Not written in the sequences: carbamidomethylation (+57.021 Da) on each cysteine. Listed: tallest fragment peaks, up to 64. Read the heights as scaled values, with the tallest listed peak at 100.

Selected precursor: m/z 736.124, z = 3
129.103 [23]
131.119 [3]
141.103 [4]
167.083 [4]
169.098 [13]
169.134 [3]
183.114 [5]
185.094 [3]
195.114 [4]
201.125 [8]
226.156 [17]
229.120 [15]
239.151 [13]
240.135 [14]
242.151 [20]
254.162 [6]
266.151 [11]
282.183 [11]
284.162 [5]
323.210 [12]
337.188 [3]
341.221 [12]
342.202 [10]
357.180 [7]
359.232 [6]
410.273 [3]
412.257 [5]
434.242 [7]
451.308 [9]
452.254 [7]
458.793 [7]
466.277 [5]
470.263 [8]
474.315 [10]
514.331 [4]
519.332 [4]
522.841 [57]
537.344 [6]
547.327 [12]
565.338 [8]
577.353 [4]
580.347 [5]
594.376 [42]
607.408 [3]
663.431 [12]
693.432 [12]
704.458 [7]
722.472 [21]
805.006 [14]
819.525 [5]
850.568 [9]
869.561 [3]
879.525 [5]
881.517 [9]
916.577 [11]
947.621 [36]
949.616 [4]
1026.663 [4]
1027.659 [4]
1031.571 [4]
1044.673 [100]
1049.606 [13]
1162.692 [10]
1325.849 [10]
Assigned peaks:
y3 +PPK 341.22
y5 +PR 594.38
y6 +K 722.47
y7 +K 850.57
y8 +P 947.62
y8++ 474.32
y9 +P 1044.67
y9++ 522.84
y12 +PAI 1325.85
y12++ 663.43
y15++ +PSV 805.01
b2 +LD 229.12
b3 +L 342.20
b4 +Q 470.26
b8 881.52
b10 +PA 1049.61
b11 +I 1162.69
y1-H2O 129.10
y2-H2O 226.16
y3-H2O 323.21
y5-NH3 577.35
y9-NH3++ 514.33
b4-H2O 452.25
b5-H2O 580.35
a2 201.13
int PA-CO 141.10
int PS-H2O 167.08
int PA 169.10
int PS 185.09
int PP 195.11
int LQ 242.15
int PR 254.16
int PSV-H2O 266.15
int PAI 282.18
int PSV 284.16
int DLQ 357.18
int KPSV 412.26
int PPKK 451.31
int PSVPAI 565.34
int PKKPR 607.41
int PPKKPR 704.46
Proposed peptide: LDLQKPSVPAIPPKKPRPPK
Confidence in the match: confident
Other contenders: none found
Formula: C103H176N28O25
Calculated mass: 2205.3361 Da
Explained intensity: 80%
Source protein: SH3 domain-containing kinase-binding protein 1 (SH3KBP1, Q96B97)

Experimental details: Organism: Homo sapiens. The proteins were cleaved with trypsin. Ion dissociation was performed by HCD.